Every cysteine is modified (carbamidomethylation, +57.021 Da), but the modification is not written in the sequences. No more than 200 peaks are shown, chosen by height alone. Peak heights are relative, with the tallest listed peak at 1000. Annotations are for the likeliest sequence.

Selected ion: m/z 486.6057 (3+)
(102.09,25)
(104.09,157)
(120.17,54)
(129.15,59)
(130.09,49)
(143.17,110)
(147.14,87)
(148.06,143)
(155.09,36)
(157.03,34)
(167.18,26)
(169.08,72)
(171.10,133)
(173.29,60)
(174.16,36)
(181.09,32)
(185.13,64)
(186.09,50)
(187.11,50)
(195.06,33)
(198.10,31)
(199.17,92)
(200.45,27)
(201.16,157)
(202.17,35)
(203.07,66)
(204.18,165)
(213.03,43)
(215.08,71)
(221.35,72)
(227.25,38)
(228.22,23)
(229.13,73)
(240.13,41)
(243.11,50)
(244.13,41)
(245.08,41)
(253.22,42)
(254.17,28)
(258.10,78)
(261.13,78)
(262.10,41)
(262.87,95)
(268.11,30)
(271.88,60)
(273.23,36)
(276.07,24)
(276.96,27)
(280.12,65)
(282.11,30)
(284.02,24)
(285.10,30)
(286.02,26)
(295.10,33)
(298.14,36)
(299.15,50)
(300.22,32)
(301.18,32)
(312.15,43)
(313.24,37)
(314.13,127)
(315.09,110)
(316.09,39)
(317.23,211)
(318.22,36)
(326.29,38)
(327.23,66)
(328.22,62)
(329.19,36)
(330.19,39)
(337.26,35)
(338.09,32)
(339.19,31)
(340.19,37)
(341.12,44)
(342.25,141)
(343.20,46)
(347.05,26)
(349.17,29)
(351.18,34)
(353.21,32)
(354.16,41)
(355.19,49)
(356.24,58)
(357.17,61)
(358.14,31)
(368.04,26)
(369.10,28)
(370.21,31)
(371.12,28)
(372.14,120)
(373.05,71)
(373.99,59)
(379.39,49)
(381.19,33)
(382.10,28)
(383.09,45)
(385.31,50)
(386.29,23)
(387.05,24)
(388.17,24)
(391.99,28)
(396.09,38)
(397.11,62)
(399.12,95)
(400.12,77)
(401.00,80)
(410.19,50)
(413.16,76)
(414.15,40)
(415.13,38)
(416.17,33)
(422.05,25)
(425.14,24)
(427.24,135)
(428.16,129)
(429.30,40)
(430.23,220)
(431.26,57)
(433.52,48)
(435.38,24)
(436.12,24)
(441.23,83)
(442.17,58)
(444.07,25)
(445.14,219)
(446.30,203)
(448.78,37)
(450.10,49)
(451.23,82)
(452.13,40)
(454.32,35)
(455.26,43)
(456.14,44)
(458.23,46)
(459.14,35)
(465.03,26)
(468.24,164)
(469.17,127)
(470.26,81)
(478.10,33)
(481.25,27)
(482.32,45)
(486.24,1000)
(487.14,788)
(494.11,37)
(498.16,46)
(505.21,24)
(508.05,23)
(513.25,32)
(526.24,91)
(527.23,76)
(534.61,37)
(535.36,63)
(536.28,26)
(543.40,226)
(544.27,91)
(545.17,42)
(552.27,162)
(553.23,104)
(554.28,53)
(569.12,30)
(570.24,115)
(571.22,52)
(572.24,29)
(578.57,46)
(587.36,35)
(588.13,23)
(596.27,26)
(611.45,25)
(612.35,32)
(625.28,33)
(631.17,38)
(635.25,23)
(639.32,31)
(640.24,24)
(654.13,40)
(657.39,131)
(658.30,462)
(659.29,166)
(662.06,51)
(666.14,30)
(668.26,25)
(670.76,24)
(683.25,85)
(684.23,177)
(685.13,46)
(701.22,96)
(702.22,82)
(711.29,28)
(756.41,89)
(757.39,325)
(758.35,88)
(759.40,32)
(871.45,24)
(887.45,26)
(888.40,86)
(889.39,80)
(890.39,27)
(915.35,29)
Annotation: 658.30 -> y6, 757.39 -> y7, 543.40 -> y5, 430.23 -> y4, 445.14 -> y8++, 317.23 -> y3, 659.29 -> y6 isotope, 204.18 -> y2, 552.27 -> b6-H2O, 104.09 -> immonium M, 342.25 -> b7-H2O++, 171.10 -> b2, 372.14 -> b4, 570.24 -> b6, 143.17 -> a2 or b3++, 701.22 -> b7, 544.27 -> y5 isotope, 758.35 -> y7 isotope, 147.14 -> y1, 888.40 -> y8, 451.23 -> b5-H2O, 431.26 -> y4 isotope, 299.15 -> y3-H2O, 379.39 -> y7++, 458.23 -> b9++, 354.16 -> b4-H2O, 285.10 -> b3, 915.35 -> b9
Rank 1: VANSPTMVN[+0.9840]LLLGK
Reliability: very likely
Chemical formula: C64H112N16O20S | Error: -0.5 ppm | Intensity explained: 27% | Bond coverage: 11 of 13 | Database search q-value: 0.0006 | Organism: Mus musculus | Precursor neutral mass: 1456.795 Da

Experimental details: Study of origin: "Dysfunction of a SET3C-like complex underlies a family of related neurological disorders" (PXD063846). Sample source (organism): Mus musculus. Experimental condition: material: cells; treatment: bait: wild-type EGFP-ANKRD11. Proteolysis: trypsin. MS/MS fragmentation: HCD. The fragment scans are low resolution (about ±0.5 m/z).